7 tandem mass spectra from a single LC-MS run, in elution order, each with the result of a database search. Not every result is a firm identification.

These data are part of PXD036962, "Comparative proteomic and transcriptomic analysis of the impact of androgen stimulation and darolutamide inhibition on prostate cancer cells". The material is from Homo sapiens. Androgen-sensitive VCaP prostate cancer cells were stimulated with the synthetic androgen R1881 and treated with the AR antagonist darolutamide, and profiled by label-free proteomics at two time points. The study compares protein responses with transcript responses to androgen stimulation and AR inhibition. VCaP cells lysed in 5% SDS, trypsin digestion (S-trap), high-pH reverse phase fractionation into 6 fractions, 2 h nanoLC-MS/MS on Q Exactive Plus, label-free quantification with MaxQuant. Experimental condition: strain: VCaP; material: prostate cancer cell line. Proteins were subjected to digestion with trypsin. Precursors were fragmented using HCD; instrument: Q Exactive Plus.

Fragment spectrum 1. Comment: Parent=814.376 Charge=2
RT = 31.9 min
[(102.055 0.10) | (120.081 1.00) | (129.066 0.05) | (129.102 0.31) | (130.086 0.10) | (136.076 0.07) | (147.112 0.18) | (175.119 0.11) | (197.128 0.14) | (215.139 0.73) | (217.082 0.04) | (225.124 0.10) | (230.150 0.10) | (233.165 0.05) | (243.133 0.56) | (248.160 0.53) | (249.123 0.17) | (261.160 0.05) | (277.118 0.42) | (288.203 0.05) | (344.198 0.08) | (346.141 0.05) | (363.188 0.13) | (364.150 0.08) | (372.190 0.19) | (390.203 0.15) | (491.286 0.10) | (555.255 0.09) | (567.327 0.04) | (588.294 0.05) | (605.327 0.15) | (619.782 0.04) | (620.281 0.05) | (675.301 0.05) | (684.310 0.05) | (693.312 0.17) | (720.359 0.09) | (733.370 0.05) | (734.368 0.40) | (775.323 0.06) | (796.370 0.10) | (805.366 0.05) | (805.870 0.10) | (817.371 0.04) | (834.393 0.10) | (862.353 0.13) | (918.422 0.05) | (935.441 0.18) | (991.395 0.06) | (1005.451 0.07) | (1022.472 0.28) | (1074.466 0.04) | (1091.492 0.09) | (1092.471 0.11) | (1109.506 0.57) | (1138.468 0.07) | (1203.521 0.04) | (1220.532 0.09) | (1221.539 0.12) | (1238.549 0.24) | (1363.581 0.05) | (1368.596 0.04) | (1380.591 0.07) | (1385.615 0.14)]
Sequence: ELFESSTNN[Deamidated]NKDTK [95%]
Matched peaks:
[(102.055 0.10) (a1) | (120.081 1.00) (imm. F) | (129.066 0.05) (?) | (129.102 0.31) (y1-H2O) | (130.086 0.10) (y1-NH3) | (136.076 0.07) (?) | (147.112 0.18) (y1) | (175.119 0.11) (?) | (197.128 0.14) (?) | (215.139 0.73) (a2) | (217.082 0.04) (internal ES) | (225.124 0.10) (b2-H2O) | (230.150 0.10) (y2-H2O) | (233.165 0.05) (internal LF-CO) | (243.133 0.56) (b2) | (248.160 0.53) (y2) | (249.123 0.17) (internal FE-CO) | (261.160 0.05) (internal LF) | (277.118 0.42) (internal FE) | (288.203 0.05) (?) | (344.198 0.08) (?) | (346.141 0.05) (internal FES-H2O) | (363.188 0.13) (y3) | (364.150 0.08) (internal FES) | (372.190 0.19) (b3-H2O) | (390.203 0.15) (b3) | (491.286 0.10) (y4) | (555.255 0.09) (y10^2+) | (567.327 0.04) (?) | (588.294 0.05) (y5-NH3) | (605.327 0.15) (y5) | (619.782 0.04) (y11^2+) | (620.281 0.05) (y11^2+ 13C) | (675.301 0.05) (b6-H2O) | (684.310 0.05) (y12-H2O^2+) | (693.312 0.17) (b6) | (720.359 0.09) (y6) | (733.370 0.05) (?) | (734.368 0.40) (?) | (775.323 0.06) (?) | (796.370 0.10) (?) | (805.366 0.05) (p-H2O^2+) | (805.870 0.10) (p-NH3^2+) | (817.371 0.04) (y7-NH3) | (834.393 0.10) (y7) | (862.353 0.13) (?) | (918.422 0.05) (y8-NH3) | (935.441 0.18) (y8) | (991.395 0.06) (?) | (1005.451 0.07) (y9-NH3) | (1022.472 0.28) (y9) | (1074.466 0.04) (?) | (1091.492 0.09) (y10-H2O) | (1092.471 0.11) (y10-NH3) | (1109.506 0.57) (y10) | (1138.468 0.07) (?) | (1203.521 0.04) (?) | (1220.532 0.09) (y11-H2O) | (1221.539 0.12) (y11-NH3) | (1238.549 0.24) (y11) | (1363.581 0.05) (b12-NH3) | (1368.596 0.04) (y12-NH3) | (1380.591 0.07) (b12) | (1385.615 0.14) (y12)]

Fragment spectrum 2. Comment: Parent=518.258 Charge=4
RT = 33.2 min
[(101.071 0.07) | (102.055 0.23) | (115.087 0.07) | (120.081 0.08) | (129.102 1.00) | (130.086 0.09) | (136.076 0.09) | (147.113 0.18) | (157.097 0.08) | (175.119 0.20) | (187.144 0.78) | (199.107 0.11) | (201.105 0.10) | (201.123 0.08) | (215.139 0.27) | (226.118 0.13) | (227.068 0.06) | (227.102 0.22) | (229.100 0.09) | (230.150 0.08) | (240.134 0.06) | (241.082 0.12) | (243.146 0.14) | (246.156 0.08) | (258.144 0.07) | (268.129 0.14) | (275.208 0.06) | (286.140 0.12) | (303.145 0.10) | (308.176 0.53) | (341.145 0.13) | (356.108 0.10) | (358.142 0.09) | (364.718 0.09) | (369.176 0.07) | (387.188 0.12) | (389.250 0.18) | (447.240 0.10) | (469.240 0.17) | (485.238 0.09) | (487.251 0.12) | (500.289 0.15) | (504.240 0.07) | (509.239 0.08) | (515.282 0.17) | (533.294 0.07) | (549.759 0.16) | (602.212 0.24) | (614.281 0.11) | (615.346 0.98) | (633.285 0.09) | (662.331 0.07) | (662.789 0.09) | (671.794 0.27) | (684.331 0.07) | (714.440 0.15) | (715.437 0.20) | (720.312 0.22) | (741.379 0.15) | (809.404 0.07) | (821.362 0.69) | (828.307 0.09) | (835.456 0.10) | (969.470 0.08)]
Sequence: [Formyl]-KETKPEPMEEDLPENKK [90%]
Matched peaks:
[(101.071 0.07) (?) | (102.055 0.23) (imm. E) | (115.087 0.07) (?) | (120.081 0.08) (?) | (129.102 1.00) (a1) | (130.086 0.09) (y1-NH3) | (136.076 0.09) (?) | (147.113 0.18) (y1) | (157.097 0.08) (b1) | (175.119 0.20) (?) | (187.144 0.78) (?) | (199.107 0.11) (internal PE-CO) | (201.105 0.10) (internal PM-CO) | (201.123 0.08) (?) | (215.139 0.27) (?) | (226.118 0.13) (?) | (227.068 0.06) (?) | (227.102 0.22) (internal PE) | (229.100 0.09) (internal PM) | (230.150 0.08) (internal TK) | (240.134 0.06) (?) | (241.082 0.12) (?) | (243.146 0.14) (internal NK) | (246.156 0.08) (?) | (258.144 0.07) (b4^2+) | (268.129 0.14) (b2-H2O) | (275.208 0.06) (y2) | (286.140 0.12) (b2) | (303.145 0.10) (?) | (308.176 0.53) (y5^2+) | (341.145 0.13) (internal PEN) | (356.108 0.10) (?) | (358.142 0.09) (internal EPM) | (364.718 0.09) (y6^2+) | (369.176 0.07) (b3-H2O) | (387.188 0.12) (b3) | (389.250 0.18) (y3) | (447.240 0.10) (?) | (469.240 0.17) (internal PENK) | (485.238 0.09) (b8^2+) | (487.251 0.12) (?) | (500.289 0.15) (?) | (504.240 0.07) (?) | (509.239 0.08) (?) | (515.282 0.17) (b4) | (533.294 0.07) (?) | (549.759 0.16) (b9^2+) | (602.212 0.24) (internal PMEED) | (614.281 0.11) (b10^2+) | (615.346 0.98) (y5) | (633.285 0.09) (?) | (662.331 0.07) (?) | (662.789 0.09) (b11-H2O^2+) | (671.794 0.27) (b11^2+) | (684.331 0.07) (?) | (714.440 0.15) (?) | (715.437 0.20) (?) | (720.312 0.22) (?) | (741.379 0.15) (b6) | (809.404 0.07) (?) | (821.362 0.69) (?) | (828.307 0.09) (?) | (835.456 0.10) (?) | (969.470 0.08) (b8)]

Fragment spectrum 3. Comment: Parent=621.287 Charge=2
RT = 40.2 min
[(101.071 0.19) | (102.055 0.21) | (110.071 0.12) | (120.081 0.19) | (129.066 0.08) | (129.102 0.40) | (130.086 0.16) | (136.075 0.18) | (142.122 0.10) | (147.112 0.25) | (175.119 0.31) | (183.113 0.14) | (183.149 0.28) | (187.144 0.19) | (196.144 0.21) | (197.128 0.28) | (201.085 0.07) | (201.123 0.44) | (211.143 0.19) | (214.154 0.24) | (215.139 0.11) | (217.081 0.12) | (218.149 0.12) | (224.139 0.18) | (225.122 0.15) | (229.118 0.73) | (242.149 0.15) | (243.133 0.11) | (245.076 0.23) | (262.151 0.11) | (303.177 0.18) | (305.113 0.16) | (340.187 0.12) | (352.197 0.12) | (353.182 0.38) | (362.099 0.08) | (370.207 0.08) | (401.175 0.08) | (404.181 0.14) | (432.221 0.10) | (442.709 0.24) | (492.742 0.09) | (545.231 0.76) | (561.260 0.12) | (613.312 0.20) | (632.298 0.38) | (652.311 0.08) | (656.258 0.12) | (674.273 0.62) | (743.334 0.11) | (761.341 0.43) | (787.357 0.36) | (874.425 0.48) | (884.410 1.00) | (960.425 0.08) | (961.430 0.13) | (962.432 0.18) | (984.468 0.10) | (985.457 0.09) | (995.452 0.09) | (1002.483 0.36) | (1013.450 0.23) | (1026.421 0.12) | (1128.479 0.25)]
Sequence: IDEPLEGSED[Dehydrated]R [50%]; alternatively IDEPLEGSE[Dehydrated]DR [25%]; alternatively IDEPLEGS[Dehydrated]EDR [15%]
Matched peaks (best match):
[(101.071 0.19) (?) | (102.055 0.21) (imm. E) | (110.071 0.12) (?) | (120.081 0.19) (?) | (129.066 0.08) (?) | (129.102 0.40) (?) | (130.086 0.16) (?) | (136.075 0.18) (?) | (142.122 0.10) (?) | (147.112 0.25) (?) | (175.119 0.31) (y1) | (183.113 0.14) (?) | (183.149 0.28) (?) | (187.144 0.19) (?) | (196.144 0.21) (?) | (197.128 0.28) (?) | (201.085 0.07) (?) | (201.123 0.44) (a2) | (211.143 0.19) (?) | (214.154 0.24) (?) | (215.139 0.11) (?) | (217.081 0.12) (?) | (218.149 0.12) (?) | (224.139 0.18) (?) | (225.122 0.15) (?) | (229.118 0.73) (b2) | (242.149 0.15) (?) | (243.133 0.11) (?) | (245.076 0.23) (?) | (262.151 0.11) (?) | (303.177 0.18) (?) | (305.113 0.16) (?) | (340.187 0.12) (internal EPL) | (352.197 0.12) (?) | (353.182 0.38) (?) | (362.099 0.08) (?) | (370.207 0.08) (?) | (401.175 0.08) (y3) | (404.181 0.14) (?) | (432.221 0.10) (?) | (442.709 0.24) (y8^2+) | (492.742 0.09) (?) | (545.231 0.76) (y5) | (561.260 0.12) (?) | (613.312 0.20) (?) | (632.298 0.38) (?) | (652.311 0.08) (?) | (656.258 0.12) (y6-H2O) | (674.273 0.62) (y6) | (743.334 0.11) (?) | (761.341 0.43) (?) | (787.357 0.36) (y7) | (874.425 0.48) (?) | (884.410 1.00) (y8) | (960.425 0.08) (?) | (961.430 0.13) (?) | (962.432 0.18) (?) | (984.468 0.10) (?) | (985.457 0.09) (?) | (995.452 0.09) (?) | (1002.483 0.36) (?) | (1013.450 0.23) (y9) | (1026.421 0.12) (?) | (1128.479 0.25) (y10)]

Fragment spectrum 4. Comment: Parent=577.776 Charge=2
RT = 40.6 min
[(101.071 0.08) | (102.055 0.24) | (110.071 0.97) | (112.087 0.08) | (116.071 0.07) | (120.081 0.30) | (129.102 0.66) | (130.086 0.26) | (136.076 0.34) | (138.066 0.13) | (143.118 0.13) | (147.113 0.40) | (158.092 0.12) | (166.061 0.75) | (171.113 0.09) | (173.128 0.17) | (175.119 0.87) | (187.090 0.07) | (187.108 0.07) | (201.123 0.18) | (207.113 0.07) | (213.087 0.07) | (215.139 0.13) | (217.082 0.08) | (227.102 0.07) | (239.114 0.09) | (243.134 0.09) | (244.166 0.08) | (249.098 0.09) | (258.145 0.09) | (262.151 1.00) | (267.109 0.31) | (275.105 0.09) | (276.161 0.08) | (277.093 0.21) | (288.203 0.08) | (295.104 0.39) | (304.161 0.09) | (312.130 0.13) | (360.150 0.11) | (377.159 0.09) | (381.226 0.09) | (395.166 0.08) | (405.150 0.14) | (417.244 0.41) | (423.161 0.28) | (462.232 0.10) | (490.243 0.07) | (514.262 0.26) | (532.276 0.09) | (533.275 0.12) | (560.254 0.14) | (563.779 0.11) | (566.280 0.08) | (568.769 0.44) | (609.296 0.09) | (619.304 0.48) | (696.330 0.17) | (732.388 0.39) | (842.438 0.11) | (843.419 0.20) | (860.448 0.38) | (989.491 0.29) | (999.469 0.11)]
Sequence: [Formyl]-HEQISDLER [90%]
Matched peaks:
[(101.071 0.08) (imm. Q) | (102.055 0.24) (imm. E) | (110.071 0.97) (imm. H) | (112.087 0.08) (imm. R-NH3) | (116.071 0.07) (?) | (120.081 0.30) (?) | (129.102 0.66) (?) | (130.086 0.26) (?) | (136.076 0.34) (?) | (138.066 0.13) (a1) | (143.118 0.13) (?) | (147.113 0.40) (?) | (158.092 0.12) (y1-NH3) | (166.061 0.75) (b1) | (171.113 0.09) (?) | (173.128 0.17) (internal IS-CO) | (175.119 0.87) (y1) | (187.090 0.07) (?) | (187.108 0.07) (?) | (201.123 0.18) (internal IS) | (207.113 0.07) (?) | (213.087 0.07) (?) | (215.139 0.13) (internal LE-CO) | (217.082 0.08) (?) | (227.102 0.07) (?) | (239.114 0.09) (?) | (243.134 0.09) (internal LE) | (244.166 0.08) (?) | (249.098 0.09) (?) | (258.145 0.09) (?) | (262.151 1.00) (?) | (267.109 0.31) (a2) | (275.105 0.09) (?) | (276.161 0.08) (?) | (277.093 0.21) (b2-H2O) | (288.203 0.08) (?) | (295.104 0.39) (b2) | (304.161 0.09) (y2) | (312.130 0.13) (?) | (360.150 0.11) (?) | (377.159 0.09) (?) | (381.226 0.09) (?) | (395.166 0.08) (a3) | (405.150 0.14) (b3-H2O) | (417.244 0.41) (y3) | (423.161 0.28) (b3) | (462.232 0.10) (?) | (490.243 0.07) (?) | (514.262 0.26) (y4-H2O) | (532.276 0.09) (y4) | (533.275 0.12) (?) | (560.254 0.14) (?) | (563.779 0.11) (?) | (566.280 0.08) (?) | (568.769 0.44) (p-H2O^2+) | (609.296 0.09) (?) | (619.304 0.48) (y5) | (696.330 0.17) (?) | (732.388 0.39) (y6) | (842.438 0.11) (y7-H2O) | (843.419 0.20) (y7-NH3) | (860.448 0.38) (y7) | (989.491 0.29) (y8) | (999.469 0.11) (?)]

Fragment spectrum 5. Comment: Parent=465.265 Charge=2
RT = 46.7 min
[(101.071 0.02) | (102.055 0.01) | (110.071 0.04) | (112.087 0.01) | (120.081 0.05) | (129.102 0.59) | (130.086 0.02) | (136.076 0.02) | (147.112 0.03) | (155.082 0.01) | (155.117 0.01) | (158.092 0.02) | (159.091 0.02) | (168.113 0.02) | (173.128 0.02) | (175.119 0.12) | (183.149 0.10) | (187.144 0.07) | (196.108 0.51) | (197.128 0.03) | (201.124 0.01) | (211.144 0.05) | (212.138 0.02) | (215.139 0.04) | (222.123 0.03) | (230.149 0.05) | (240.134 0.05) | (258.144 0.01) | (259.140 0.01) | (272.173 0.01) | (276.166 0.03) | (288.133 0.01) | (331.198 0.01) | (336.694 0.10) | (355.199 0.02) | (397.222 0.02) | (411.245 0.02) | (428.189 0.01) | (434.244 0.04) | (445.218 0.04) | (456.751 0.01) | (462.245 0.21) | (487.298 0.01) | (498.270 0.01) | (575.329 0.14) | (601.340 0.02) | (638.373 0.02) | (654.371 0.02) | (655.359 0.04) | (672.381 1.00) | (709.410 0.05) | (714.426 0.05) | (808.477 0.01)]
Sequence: [Formyl]-TKPIWTR [85%]
Matched peaks:
[(101.071 0.02) (?) | (102.055 0.01) (a1) | (110.071 0.04) (?) | (112.087 0.01) (imm. R-NH3) | (120.081 0.05) (?) | (129.102 0.59) (?) | (130.086 0.02) (?) | (136.076 0.02) (?) | (147.112 0.03) (?) | (155.082 0.01) (?) | (155.117 0.01) (?) | (158.092 0.02) (y1-NH3) | (159.091 0.02) (imm. W) | (168.113 0.02) (?) | (173.128 0.02) (?) | (175.119 0.12) (y1) | (183.149 0.10) (internal PI-CO) | (187.144 0.07) (?) | (196.108 0.51) (?) | (197.128 0.03) (?) | (201.124 0.01) (?) | (211.144 0.05) (internal PI) | (212.138 0.02) (?) | (215.139 0.04) (?) | (222.123 0.03) (?) | (230.149 0.05) (a2) | (240.134 0.05) (b2-H2O) | (258.144 0.01) (b2) | (259.140 0.01) (y2-NH3) | (272.173 0.01) (?) | (276.166 0.03) (y2) | (288.133 0.01) (internal WT) | (331.198 0.01) (?) | (336.694 0.10) (y5^2+) | (355.199 0.02) (b3) | (397.222 0.02) (internal PIW) | (411.245 0.02) (?) | (428.189 0.01) (?) | (434.244 0.04) (?) | (445.218 0.04) (y3-NH3) | (456.751 0.01) (p-NH3^2+) | (462.245 0.21) (y3) | (487.298 0.01) (?) | (498.270 0.01) (internal PIWT) | (575.329 0.14) (y4) | (601.340 0.02) (?) | (638.373 0.02) (?) | (654.371 0.02) (?) | (655.359 0.04) (y5-NH3) | (672.381 1.00) (y5) | (709.410 0.05) (?) | (714.426 0.05) (?) | (808.477 0.01) (?)]

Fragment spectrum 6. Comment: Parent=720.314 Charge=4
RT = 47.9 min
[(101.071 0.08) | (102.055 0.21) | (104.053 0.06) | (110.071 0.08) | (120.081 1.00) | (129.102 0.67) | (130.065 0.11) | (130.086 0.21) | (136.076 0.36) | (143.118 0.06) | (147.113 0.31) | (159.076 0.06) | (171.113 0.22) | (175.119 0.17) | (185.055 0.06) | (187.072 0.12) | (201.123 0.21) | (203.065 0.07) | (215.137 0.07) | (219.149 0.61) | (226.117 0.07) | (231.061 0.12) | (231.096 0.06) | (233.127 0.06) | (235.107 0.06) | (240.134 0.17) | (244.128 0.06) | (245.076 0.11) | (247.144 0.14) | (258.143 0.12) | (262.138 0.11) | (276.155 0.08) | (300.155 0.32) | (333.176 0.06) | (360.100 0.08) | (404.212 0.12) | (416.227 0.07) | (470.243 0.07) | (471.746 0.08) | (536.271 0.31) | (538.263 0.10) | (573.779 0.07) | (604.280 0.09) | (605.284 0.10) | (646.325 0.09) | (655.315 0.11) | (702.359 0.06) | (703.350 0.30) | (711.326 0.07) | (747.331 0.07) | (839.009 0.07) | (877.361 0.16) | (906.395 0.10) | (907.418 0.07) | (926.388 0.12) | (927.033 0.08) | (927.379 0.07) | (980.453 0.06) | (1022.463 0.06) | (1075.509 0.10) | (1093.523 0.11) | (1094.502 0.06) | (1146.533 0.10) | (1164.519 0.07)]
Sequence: VFDDESDEKEDEEYADEKGLEAADK with an M+2 precursor [99%]
Matched peaks:
[(101.071 0.08) (?) | (102.055 0.21) (imm. E) | (104.053 0.06) (?) | (110.071 0.08) (?) | (120.081 1.00) (imm. F) | (129.102 0.67) (y1-H2O) | (130.065 0.11) (?) | (130.086 0.21) (y1-NH3) | (136.076 0.36) (imm. Y) | (143.118 0.06) (internal GL-CO) | (147.113 0.31) (y1) | (159.076 0.06) (internal AD-CO) | (171.113 0.22) (internal GL) | (175.119 0.17) (?) | (185.055 0.06) (internal SD-H2O) | (187.072 0.12) (internal AD) | (201.123 0.21) (?) | (203.065 0.07) (internal SD) | (215.137 0.07) (?) | (219.149 0.61) (a2) | (226.117 0.07) (?) | (231.061 0.12) (internal DD) | (231.096 0.06) (?) | (233.127 0.06) (?) | (235.107 0.06) (internal YA) | (240.134 0.17) (internal EK-H2O) | (244.128 0.06) (y2-H2O) | (245.076 0.11) (internal DE) | (247.144 0.14) (b2) | (258.143 0.12) (internal EK) | (262.138 0.11) (y2) | (276.155 0.08) (?) | (300.155 0.32) (internal GLE) | (333.176 0.06) (y3) | (360.100 0.08) (internal DDE) | (404.212 0.12) (y4) | (416.227 0.07) (y8^2+) | (470.243 0.07) (?) | (471.746 0.08) (y9-H2O^2+) | (536.271 0.31) (?) | (538.263 0.10) (y10^2+) | (573.779 0.07) (y11^2+) | (604.280 0.09) (?) | (605.284 0.10) (?) | (646.325 0.09) (y12-H2O^2+) | (655.315 0.11) (y12^2+) | (702.359 0.06) (?) | (703.350 0.30) (y7) | (711.326 0.07) (y13-NH3^2+) | (747.331 0.07) (?) | (839.009 0.07) (y22^3+) | (877.361 0.16) (y23^3+) | (906.395 0.10) (y16^2+) | (907.418 0.07) (?) | (926.388 0.12) (y24^3+) | (927.033 0.08) (?) | (927.379 0.07) (?) | (980.453 0.06) (?) | (1022.463 0.06) (?) | (1075.509 0.10) (y10) | (1093.523 0.11) (?) | (1094.502 0.06) (?) | (1146.533 0.10) (?) | (1164.519 0.07) (?)]

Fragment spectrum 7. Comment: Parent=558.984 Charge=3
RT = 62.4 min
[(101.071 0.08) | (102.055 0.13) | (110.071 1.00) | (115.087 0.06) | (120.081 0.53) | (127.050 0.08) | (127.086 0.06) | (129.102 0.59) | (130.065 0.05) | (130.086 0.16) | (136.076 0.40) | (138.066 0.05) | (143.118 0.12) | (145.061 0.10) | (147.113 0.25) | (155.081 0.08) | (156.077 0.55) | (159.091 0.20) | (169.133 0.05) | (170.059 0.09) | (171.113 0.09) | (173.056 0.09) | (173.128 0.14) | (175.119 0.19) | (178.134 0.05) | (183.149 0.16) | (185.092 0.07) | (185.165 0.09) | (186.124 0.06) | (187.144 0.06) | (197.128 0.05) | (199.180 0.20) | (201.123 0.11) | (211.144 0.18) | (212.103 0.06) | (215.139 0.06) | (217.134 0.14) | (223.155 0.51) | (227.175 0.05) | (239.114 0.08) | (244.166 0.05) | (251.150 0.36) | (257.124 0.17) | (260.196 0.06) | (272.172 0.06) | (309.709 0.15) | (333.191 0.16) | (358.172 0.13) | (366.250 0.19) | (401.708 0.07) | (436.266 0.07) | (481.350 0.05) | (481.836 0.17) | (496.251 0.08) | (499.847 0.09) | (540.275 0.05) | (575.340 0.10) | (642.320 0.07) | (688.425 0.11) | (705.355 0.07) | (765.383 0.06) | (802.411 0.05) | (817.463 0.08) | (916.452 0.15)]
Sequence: HIGKPLLGGPFSLTTH [99%]
Matched peaks:
[(101.071 0.08) (?) | (102.055 0.13) (?) | (110.071 1.00) (imm. H) | (115.087 0.06) (?) | (120.081 0.53) (imm. F) | (127.050 0.08) (?) | (127.086 0.06) (?) | (129.102 0.59) (?) | (130.065 0.05) (?) | (130.086 0.16) (?) | (136.076 0.40) (?) | (138.066 0.05) (y1-H2O) | (143.118 0.12) (?) | (145.061 0.10) (?) | (147.113 0.25) (?) | (155.081 0.08) (?) | (156.077 0.55) (y1) | (159.091 0.20) (?) | (169.133 0.05) (?) | (170.059 0.09) (?) | (171.113 0.09) (?) | (173.056 0.09) (?) | (173.128 0.14) (?) | (175.119 0.19) (?) | (178.134 0.05) (?) | (183.149 0.16) (?) | (185.092 0.07) (?) | (185.165 0.09) (?) | (186.124 0.06) (?) | (187.144 0.06) (?) | (197.128 0.05) (?) | (199.180 0.20) (?) | (201.123 0.11) (?) | (211.144 0.18) (?) | (212.103 0.06) (internal GGP) | (215.139 0.06) (?) | (217.134 0.14) (?) | (223.155 0.51) (a2) | (227.175 0.05) (?) | (239.114 0.08) (y2-H2O) | (244.166 0.05) (?) | (251.150 0.36) (b2) | (257.124 0.17) (y2) | (260.196 0.06) (?) | (272.172 0.06) (?) | (309.709 0.15) (?) | (333.191 0.16) (?) | (358.172 0.13) (y3) | (366.250 0.19) (?) | (401.708 0.07) (y7^2+) | (436.266 0.07) (b4) | (481.350 0.05) (?) | (481.836 0.17) (?) | (496.251 0.08) (?) | (499.847 0.09) (?) | (540.275 0.05) (y5-H2O) | (575.340 0.10) (?) | (642.320 0.07) (?) | (688.425 0.11) (?) | (705.355 0.07) (y6) | (765.383 0.06) (?) | (802.411 0.05) (y7) | (817.463 0.08) (?) | (916.452 0.15) (y9)]